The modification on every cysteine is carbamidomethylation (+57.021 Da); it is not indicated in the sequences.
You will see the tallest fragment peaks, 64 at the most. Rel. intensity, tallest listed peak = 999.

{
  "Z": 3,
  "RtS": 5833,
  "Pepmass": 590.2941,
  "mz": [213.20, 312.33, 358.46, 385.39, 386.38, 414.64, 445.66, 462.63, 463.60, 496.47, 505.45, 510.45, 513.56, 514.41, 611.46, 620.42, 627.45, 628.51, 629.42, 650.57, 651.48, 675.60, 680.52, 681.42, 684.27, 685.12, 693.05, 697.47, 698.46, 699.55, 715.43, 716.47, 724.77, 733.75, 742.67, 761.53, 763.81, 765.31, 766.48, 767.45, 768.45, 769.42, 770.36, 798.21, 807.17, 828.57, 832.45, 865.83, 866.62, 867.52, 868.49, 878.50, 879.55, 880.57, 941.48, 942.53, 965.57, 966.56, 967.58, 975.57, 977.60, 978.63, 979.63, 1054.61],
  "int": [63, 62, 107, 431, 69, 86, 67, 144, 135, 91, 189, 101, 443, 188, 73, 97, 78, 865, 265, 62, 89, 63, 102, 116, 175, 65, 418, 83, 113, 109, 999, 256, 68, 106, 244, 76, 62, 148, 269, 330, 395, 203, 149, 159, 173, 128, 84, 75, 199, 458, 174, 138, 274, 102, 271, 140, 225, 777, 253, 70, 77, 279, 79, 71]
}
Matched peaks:
y6: 715.43
y5: 628.51
y4: 513.56
y3: 385.39
b13++: 693.05
b9: 941.48
y5 13C: 629.42
y6 13C: 716.47
y13++: 742.67
y4 13C: 514.41
b15++: 798.21
y7: 828.57
y6-NH3: 698.46
y6++: 358.46
y4-NH3: 496.47
b8++: 414.64
y6-H2O: 697.47
y5-NH3: 611.46
b10: 1054.61
y3 13C: 386.38
Assignment: DGIFHAEGNLSDQPLR
Posterior probability: 99%
Modifications: none
Explained intensity: 43%
Bonds covered: 8 of 15
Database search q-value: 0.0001
Protein match: Pirin family protein (B9G79_01180, A0A1Z3ND20)
Position in protein: 104-119
Taxon: Bdellovibrio bacteriovorus
Observed mass: 1767.860 Da
Order not shown by the fragments: D1-I3, F4-G8, P14-L15

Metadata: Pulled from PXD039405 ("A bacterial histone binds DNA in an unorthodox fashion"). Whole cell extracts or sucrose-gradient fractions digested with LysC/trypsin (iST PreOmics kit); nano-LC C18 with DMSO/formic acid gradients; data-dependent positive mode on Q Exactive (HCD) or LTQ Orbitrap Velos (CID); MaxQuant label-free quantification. Sample details: organism: Bdellovibrio bacteriovorus; material: cells; extract: sucrose gradient top fraction (soluble cytosolic proteins); method: LTQ Orbitrap Velos, CID, 120 min stepped gradient. The proteins were cleaved with trypsin. The fragmentation method was CID. Expect fragment mass errors of up to 0.5 m/z.